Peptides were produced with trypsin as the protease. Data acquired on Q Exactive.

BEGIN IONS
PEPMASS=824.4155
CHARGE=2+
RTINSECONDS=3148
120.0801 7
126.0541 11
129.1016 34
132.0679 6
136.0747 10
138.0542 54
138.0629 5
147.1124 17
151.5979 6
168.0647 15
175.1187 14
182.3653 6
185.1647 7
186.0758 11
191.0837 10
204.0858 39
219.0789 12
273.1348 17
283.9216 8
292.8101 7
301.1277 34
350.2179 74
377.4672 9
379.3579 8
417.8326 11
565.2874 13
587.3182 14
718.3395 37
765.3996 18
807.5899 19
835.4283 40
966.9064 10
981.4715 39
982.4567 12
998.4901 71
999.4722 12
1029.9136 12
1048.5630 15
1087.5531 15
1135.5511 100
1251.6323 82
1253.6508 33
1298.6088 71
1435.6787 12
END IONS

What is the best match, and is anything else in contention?
VIHYHYFTPVSER
Est. probability: 99%

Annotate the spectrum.
175.1187: y1 | 587.3182: y5 | 835.4283: y7 | 998.4901: y8 | 1135.5511: y9 | 1298.6088: y10 | 1435.6787: y11 | 718.3395: y11(2+) | 350.2179: b3 | 981.4715: y8-17 | 185.1647: a2 | 273.1348: int HY-28 | 301.1277: int HY | 120.0801: imm F | 136.0747: imm Y

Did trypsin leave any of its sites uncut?
Count: 0.

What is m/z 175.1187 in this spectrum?
m/z 175.1187 is y1: the last residue (R), charge 1+.

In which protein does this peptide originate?
Mitochondrial pyruvate carrier-like protein,Mitochondrial pyruvate carrier 1,Probable mitochondrial pyruvate carrier 1 (MEDL_38706, A0A8S3T180), residues 96 to 108.

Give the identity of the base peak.
m/z 1135.5511 is due to y9, that is, the last 9 residues (HYFTPVSER), charge 1+.